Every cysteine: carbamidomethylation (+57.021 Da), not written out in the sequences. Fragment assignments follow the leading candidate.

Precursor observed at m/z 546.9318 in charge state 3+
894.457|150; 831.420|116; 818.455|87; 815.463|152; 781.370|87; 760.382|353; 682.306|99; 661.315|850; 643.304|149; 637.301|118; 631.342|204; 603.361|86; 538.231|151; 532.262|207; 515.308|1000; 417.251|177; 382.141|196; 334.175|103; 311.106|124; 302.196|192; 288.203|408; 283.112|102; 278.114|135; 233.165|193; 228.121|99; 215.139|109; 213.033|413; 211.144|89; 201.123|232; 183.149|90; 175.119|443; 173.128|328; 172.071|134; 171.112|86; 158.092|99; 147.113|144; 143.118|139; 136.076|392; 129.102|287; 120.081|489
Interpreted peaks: 175.119 [y_1 +R], 288.203 [y_2 +L], 661.315 [y_5 +EDE], 760.382 [y_6 +V], 831.420 [y_7 +A], 311.106 [b_2 +M[+15.9949]Y], 382.141 [b_3 +A], 538.231 [b_5 +VG], 637.301 [b_6 +V], 158.092 [y_1-NH3], 643.304 [y_5-H2O], 283.112 [a_2], 143.118 [internal AV-CO], 171.112 [internal AV], 172.071 [internal GN], 334.175 [internal YAV], 136.076 [immonium Y]
Proposed peptide: M[+15.9949]YAVGVGNAVEDELR [0.99]
Molecular formula: C69H111N19O25S
Calculated mass: 1637.7719 Da
Error: +1.0 ppm
Explained intensity: 44%
Bond coverage: 9 of 14
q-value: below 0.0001
Species: Danio rerio
Measured neutral mass: 1637.774 Da

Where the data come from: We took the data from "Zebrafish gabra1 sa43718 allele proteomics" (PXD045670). The sample comes from Danio rerio. Recorded for this sample: material: whole brain homogenate. enzyme=trypsin. Which instrument? Q Exactive.